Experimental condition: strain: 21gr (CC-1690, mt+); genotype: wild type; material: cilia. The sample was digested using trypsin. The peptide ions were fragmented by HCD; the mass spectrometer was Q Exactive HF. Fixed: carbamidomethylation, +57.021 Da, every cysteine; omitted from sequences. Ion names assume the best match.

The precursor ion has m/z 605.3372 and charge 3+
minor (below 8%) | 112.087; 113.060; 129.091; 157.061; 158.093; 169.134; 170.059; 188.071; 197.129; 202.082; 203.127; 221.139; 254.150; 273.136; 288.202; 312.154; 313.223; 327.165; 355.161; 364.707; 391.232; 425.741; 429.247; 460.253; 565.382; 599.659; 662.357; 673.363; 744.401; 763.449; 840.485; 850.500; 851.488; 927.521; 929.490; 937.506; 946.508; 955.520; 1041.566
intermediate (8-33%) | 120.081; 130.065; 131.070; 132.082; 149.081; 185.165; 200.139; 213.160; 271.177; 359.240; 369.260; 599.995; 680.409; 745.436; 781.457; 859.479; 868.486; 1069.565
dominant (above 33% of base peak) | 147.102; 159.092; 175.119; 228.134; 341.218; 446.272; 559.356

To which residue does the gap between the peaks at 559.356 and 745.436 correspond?
Here the gap is 186.080, a match for tryptophan (W) with its residue mass of 186.079.

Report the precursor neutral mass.
The value is 1812.990 Da, the product of (m/z − 1.00728) and 3.

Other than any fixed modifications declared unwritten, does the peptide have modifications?
No, there is none to report.

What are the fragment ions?
112.087  Imm-R-NH3
158.093  y1-NH3
159.092  Imm-W
169.134  PV-CO internal
175.119  y1
185.165  a2
197.129  PV internal
202.082  SN internal
213.160  b2
271.177  y2-NH3
288.202  y2
312.154  PVD internal
359.240  y3
364.707  y6-NH3++
369.260  b3
391.232  b7++
425.741  b8-H2O++
429.247  y4-NH3
446.272  y4
559.356  y5
565.382  b5
599.659  precursor-NH3+++
599.995  precursor-NH3+++ iso1
680.409  b6
745.436  y6
763.449  b7-H2O
781.457  b7
859.479  y7
868.486  b8
927.521  a9
929.490  y8-NH3
937.506  b9-H2O
946.508  y8
955.520  b9
1041.566  a10
1069.565  b10

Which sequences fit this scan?
LVRPVDTSSNWLSALR (prob. 0.99)

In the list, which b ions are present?
b2, b3, b5, b6, b7, b8, b9 and b10.

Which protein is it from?
Calcium-transporting ATPase (CHLRE_02g145100v5, A0A2K3E3U6), residues 1048 to 1063.